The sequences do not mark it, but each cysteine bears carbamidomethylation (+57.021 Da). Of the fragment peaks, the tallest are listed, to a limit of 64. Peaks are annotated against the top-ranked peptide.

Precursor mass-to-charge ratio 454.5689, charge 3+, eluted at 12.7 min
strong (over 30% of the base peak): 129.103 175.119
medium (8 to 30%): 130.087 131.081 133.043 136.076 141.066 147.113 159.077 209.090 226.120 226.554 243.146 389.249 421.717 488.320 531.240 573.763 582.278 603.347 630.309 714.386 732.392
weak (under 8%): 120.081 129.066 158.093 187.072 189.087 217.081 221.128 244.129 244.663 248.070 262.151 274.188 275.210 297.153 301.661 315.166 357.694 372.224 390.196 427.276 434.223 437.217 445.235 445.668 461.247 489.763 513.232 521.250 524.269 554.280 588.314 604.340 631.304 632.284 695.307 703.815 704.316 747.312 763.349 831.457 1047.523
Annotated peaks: 147.113 y1 +K; 275.210 y2 +K; 389.249 y3 +N; 488.320 y4 +V; 244.663 y4(2+); 603.347 y5 +D; 732.392 y6 +E; 831.457 y7 +V; 1047.523 y9 +SE; 524.269 y9(2+); 588.314 y10(2+) +K; 187.072 b2 +AD; 315.166 b3 +K; 531.240 b5 +SE; 630.309 b6 +V; 129.103 y1-H2O; 130.087 y1-NH3; 372.224 y3-NH3; 714.386 y6-H2O; 357.694 y6-H2O(2+); 297.153 b3-H2O; 513.232 b5-H2O; 159.077 a2
Proposed sequence: ADKSEVEDVNKK
How sure: high, 99%
Modified residues: none
Error: +1.1 ppm
Protein: S-layer protein (Ferpe_1923, H9UEM9)
Residues the ladder does not order: A1-D2, S4-E5

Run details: Biological source: Fervidobacterium pennivorans DSM 9078. Digest: trypsin. The instrument in this experiment was Orbitrap Exploris 480.